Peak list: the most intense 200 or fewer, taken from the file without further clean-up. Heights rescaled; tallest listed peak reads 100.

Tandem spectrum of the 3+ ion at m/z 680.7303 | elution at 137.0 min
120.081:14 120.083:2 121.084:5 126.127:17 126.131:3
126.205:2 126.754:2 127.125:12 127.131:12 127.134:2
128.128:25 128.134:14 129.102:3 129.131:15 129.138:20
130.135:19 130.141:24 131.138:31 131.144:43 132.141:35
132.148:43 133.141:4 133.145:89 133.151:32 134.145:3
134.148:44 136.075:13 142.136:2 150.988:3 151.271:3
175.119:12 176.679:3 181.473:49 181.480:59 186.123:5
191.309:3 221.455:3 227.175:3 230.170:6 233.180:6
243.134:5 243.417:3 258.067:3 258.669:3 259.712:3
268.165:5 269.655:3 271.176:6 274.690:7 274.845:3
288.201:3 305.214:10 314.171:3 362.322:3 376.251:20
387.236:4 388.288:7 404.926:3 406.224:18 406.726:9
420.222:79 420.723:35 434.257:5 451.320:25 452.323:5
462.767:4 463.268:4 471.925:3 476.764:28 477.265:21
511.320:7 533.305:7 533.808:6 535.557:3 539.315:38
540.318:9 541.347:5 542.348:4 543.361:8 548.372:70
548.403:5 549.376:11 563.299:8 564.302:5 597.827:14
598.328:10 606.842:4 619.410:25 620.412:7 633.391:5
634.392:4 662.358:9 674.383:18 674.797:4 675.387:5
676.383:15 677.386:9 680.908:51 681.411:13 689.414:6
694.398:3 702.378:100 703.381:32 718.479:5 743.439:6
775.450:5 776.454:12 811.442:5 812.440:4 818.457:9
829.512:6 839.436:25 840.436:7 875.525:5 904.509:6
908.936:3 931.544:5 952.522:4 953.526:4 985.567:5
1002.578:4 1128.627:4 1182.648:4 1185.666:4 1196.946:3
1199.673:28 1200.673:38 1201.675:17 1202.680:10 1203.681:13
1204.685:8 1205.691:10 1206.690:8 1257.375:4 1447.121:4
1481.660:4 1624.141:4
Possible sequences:
#1 (tmtpro)-AYYHLLEQVAPK(tmtpro) | 99%
Mods: a TMTpro tag on the N-terminus and a TMTpro tag on K12; Formula: C84[13C]14H152N18[15N]4O24; Precursor error: -0.5 ppm; Backbone bonds with an ion: 11 of 11; Observed mass: 2039.169 Da; Order not shown by the fragments: none
Peak assignments:
y1 451.320
y2 548.372
y2 2+ 274.690
y3 619.410
y4 718.479
b1 376.251
b2 539.315
b3 702.378
b4 839.436
b4 2+ 420.222
b5 952.522
b5 2+ 476.764
b6 2+ 533.305
b7 2+ 597.827
y5-NH3 829.512
a2 511.320
a3 674.383
a4 811.442
internal LL 227.175
internal LE 243.134
internal VAP 268.165
imm Y 136.075
cleaved tag 305.214
reporter ion 126.127
reporter ion 126.131
reporter ion 127.125
reporter ion 127.131
reporter ion 127.134
reporter ion 128.128
reporter ion 128.134
reporter ion 129.131
reporter ion 129.138
reporter ion 130.135
reporter ion 130.141
reporter ion 131.138
reporter ion 131.144
reporter ion 132.141
reporter ion 132.148
reporter ion 133.141
reporter ion 133.145
reporter ion 133.151
reporter ion 134.145
reporter ion 134.148
b4 2+ isotope 420.723
y1 isotope 452.323
b5 2+ isotope 477.265
b6 2+ isotope 533.808
b2 isotope 540.318
y2 isotope 549.376
b7 2+ isotope 598.328
y3 isotope 620.412
a3 isotope 675.387
b3 isotope 703.381
a4 isotope 812.440
b4 isotope 840.436
b5 isotope 953.526

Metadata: Organisms in this study: Homo sapiens and Mus musculus. Protein cleavage by trypsin. Instrument = Orbitrap Eclipse; fragmentation = HCD.